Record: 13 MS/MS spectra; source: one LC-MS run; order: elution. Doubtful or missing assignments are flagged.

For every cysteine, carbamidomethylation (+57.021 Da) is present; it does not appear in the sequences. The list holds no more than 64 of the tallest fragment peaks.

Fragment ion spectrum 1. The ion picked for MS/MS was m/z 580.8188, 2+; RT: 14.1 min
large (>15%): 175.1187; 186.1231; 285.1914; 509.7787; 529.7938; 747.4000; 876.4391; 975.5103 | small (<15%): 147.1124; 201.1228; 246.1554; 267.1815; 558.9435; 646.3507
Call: GKVETIEQTR (95%)
Assigned peaks: 175.1187 y1; 186.1231 b2; 267.1815 b3-H2O; 285.1914 b3; 646.3507 y5; 747.4000 y6; 876.4391 y7; 975.5103 y8

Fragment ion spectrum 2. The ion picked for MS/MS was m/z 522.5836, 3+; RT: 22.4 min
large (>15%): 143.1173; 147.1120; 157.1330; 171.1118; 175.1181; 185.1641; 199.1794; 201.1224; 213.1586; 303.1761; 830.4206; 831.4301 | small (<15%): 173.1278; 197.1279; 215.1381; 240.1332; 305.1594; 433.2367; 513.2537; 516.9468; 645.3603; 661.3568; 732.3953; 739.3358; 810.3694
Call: unidentified

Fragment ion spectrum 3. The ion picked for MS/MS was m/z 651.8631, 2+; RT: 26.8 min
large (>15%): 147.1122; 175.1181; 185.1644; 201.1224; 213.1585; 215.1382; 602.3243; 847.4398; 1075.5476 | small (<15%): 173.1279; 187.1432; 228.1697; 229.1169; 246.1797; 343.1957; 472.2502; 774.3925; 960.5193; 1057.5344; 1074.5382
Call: VKDLTEEELVK (95%)
Assigned peaks: 147.1122 y1; 185.1644 internal LV-CO; 187.1432 internal LT-CO; 201.1224 internal DL-CO; 213.1585 internal LV; 215.1382 internal LT; 228.1697 b2; 229.1169 internal DL; 246.1797 y2; 343.1957 b3; 472.2502 y8-NH3++; 602.3243 y10++; 847.4398 y7; 960.5193 y8; 1057.5344 b9; 1075.5476 y9

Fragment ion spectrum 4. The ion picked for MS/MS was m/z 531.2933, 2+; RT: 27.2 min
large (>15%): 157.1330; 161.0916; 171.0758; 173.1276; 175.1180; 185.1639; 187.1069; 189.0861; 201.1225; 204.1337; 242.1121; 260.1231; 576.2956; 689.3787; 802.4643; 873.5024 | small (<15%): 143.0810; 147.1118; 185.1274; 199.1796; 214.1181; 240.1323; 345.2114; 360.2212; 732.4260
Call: TSALLSEGVGK (99%)
Assigned peaks: 147.1118 y1; 157.1330 internal AL-CO; 161.0916 a2; 171.0758 b2-H2O; 173.1276 internal LS-CO; 185.1274 internal AL; 187.1069 y2-NH3; 189.0861 b2; 201.1225 internal LS; 204.1337 y2; 214.1181 internal GVG; 242.1121 b3-H2O; 260.1231 b3; 360.2212 y4; 576.2956 y6; 689.3787 y7; 802.4643 y8; 873.5024 y9

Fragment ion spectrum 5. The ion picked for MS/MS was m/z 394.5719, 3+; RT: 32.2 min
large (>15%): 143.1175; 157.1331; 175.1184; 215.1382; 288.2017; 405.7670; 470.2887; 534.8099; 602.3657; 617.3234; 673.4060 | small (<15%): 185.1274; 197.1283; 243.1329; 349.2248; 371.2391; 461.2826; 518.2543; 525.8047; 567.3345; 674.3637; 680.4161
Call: LEELLGRPVR (99%)
Assigned peaks: 175.1184 y1; 197.1283 internal PV; 215.1382 a2; 243.1329 b2; 349.2248 y6++; 371.2391 y3; 405.7670 y7++; 461.2826 y8-H2O++; 470.2887 y8++; 525.8047 y9-H2O++; 534.8099 y9++; 567.3345 y5-NH3; 680.4161 y6-NH3

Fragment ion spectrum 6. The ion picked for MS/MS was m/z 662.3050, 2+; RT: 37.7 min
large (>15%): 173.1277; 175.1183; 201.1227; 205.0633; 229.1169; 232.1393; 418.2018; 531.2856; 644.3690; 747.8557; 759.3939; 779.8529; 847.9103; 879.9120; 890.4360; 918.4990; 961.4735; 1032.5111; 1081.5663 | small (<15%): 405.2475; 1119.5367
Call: M[Oxidation]GAAAM[Oxidation]DLIGEGR (99%)
Assigned peaks: 175.1183 y1; 201.1227 internal DL-CO; 205.0633 b2; 229.1169 internal DL; 232.1393 y2; 418.2018 y4; 531.2856 y5; 644.3690 y6; 759.3939 y7; 1119.5367 y11

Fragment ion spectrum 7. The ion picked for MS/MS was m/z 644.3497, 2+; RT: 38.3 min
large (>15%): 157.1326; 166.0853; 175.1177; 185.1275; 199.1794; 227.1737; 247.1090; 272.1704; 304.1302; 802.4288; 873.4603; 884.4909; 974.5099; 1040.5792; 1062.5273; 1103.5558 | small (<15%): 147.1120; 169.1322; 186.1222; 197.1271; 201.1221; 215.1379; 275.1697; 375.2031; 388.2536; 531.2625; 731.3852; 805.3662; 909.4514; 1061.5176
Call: AIETAADEVLAGK (90%)
Assigned peaks: 147.1120 y1; 157.1326 a2; 185.1275 b2; 186.1222 y2-H2O; 275.1697 y3; 388.2536 y4; 731.3852 y7; 802.4288 y8; 873.4603 y9; 974.5099 y10; 1103.5558 y11

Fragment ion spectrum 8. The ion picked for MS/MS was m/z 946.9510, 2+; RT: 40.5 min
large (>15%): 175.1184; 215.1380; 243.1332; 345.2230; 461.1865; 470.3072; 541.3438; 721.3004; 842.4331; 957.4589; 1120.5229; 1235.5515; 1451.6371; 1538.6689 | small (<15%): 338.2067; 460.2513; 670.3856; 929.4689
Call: ELLSSQDYDGDDAPVIR (90%)
Assigned peaks: 175.1184 y1; 215.1380 a2; 243.1332 b2; 338.2067 b3-H2O; 670.3856 y6; 842.4331 y8; 957.4589 y9; 1120.5229 y10; 1235.5515 y11

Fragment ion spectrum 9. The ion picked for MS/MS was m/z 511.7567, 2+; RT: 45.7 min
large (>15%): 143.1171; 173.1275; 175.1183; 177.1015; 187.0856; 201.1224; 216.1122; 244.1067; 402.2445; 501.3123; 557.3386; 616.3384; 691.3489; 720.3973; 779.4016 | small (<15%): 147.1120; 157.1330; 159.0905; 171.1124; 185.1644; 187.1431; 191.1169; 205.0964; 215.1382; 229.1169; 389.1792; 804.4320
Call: GWYDVGGLR (95%)
Assigned peaks: 143.1171 internal GL-CO; 159.0905 imm W; 171.1124 internal GL; 175.1183 y1; 216.1122 a2; 244.1067 b2; 402.2445 y4; 501.3123 y5; 616.3384 y6; 779.4016 y7

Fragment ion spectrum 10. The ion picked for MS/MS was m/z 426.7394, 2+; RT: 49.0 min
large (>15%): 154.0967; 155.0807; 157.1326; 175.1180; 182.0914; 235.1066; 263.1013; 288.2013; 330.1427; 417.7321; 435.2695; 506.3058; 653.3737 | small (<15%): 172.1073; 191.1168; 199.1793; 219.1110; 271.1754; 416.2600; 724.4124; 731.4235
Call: no confident match

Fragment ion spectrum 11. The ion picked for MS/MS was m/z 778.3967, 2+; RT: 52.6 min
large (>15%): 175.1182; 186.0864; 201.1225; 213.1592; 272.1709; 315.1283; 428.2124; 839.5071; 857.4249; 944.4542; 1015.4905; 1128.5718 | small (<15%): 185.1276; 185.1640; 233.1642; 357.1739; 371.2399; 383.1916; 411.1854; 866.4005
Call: ANELLASGWQDVPR (99%)
Assigned peaks: 175.1182 y1; 185.1276 internal LA; 186.0864 b2; 272.1709 y2; 315.1283 b3; 357.1739 internal NEL; 371.2399 y3; 411.1854 b4-NH3; 428.2124 b4; 857.4249 y7; 944.4542 y8; 1015.4905 y9; 1128.5718 y10

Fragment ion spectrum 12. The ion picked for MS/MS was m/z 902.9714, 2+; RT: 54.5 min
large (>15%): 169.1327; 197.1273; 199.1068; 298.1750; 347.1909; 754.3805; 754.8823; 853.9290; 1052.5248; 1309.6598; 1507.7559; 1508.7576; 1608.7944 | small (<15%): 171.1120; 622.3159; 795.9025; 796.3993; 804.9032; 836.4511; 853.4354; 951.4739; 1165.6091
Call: VPTPTGSLTDLTFQAEK (99%)
Assigned peaks: 169.1327 a2; 171.1120 internal PT-CO; 197.1273 b2; 199.1068 internal PT; 298.1750 b3; 347.1909 y3; 622.3159 y5; 754.3805 y14++; 754.8823 y14++ isotope; 795.9025 y15-H2O++; 796.3993 y15-NH3++; 804.9032 y15++; 836.4511 y7; 853.4354 y16++; 951.4739 y8; 1052.5248 y9; 1165.6091 y10; 1309.6598 y12; 1507.7559 y14; 1508.7576 y14 isotope; 1608.7944 y15

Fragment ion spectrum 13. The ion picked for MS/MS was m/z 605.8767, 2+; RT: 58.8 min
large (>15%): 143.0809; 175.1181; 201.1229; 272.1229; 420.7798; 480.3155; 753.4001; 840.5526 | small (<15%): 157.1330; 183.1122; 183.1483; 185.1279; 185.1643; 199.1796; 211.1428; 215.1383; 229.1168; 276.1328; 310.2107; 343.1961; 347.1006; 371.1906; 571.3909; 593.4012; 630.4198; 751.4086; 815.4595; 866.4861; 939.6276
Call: AAEVPIVVAITK (65%)
Assigned peaks: 143.0809 b2; 157.1330 internal AI-CO; 183.1483 internal PI-CO; 185.1279 internal AI; 201.1229 internal EV-CO; 211.1428 internal PI; 215.1383 internal IT; 229.1168 internal EV; 272.1229 b3; 310.2107 internal VPI; 343.1961 a4; 371.1906 b4; 420.7798 y8++; 480.3155 internal PIVVA; 593.4012 internal PIVVAI; 630.4198 y6; 840.5526 y8; 939.6276 y9

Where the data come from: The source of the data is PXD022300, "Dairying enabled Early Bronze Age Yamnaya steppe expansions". Experimental condition: organism: Homo sapiens; material: dental calculus (ancient). Digestion of the proteins employed trypsin. Instrument = Q Exactive HF.